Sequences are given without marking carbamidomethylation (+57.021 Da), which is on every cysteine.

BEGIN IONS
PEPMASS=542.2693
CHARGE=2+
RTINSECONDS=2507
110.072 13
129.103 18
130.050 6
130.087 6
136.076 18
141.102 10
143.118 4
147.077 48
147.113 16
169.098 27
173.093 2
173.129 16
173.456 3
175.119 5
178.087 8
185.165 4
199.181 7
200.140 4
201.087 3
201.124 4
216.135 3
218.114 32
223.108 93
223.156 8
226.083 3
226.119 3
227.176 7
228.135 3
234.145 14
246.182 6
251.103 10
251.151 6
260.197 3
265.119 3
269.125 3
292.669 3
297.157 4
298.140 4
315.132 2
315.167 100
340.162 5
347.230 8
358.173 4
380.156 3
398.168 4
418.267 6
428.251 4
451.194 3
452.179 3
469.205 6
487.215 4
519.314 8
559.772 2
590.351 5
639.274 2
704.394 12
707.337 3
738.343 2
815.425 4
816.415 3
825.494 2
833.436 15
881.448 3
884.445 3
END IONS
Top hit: SYENATAISK
Posterior probability: 0.99
Other contenders: none close
Monoisotopic mass: 1082.5244 Da; Mass error: -0.3 ppm; Bonds covered: 8 of 9; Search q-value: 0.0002; From protein: dTMP kinase (tmk, D5RBS9); Residues: 181-190; Protein's organism: Fusobacterium nucleatum; Observed mass: 1082.524 Da
Ions assigned: y1-H2O (129.10), y1-NH3 (130.09), imm Y (136.08), y1 (147.11), y2-H2O (216.14), a2 (223.11), y2 (234.15), b2 (251.10), internal ENA (315.13), y3 (347.23), internal NATA (358.17), y4 (418.27), y5 (519.31), y6 (590.35), y7 (704.39), y8-H2O (815.43), y8-NH3 (816.42), y8 (833.44)

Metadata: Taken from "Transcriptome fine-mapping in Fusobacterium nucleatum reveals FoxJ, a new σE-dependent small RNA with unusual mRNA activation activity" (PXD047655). This sample is of Fusobacterium nucleatum subsp. nucleatum ATCC 23726 origin. Conditions of this sample: strain: ATCC 23726; material: cells; genome: NZ_CP028109.1. Peptides were generated by digestion with trypsin. Data were collected with HCD fragmentation on Orbitrap Fusion.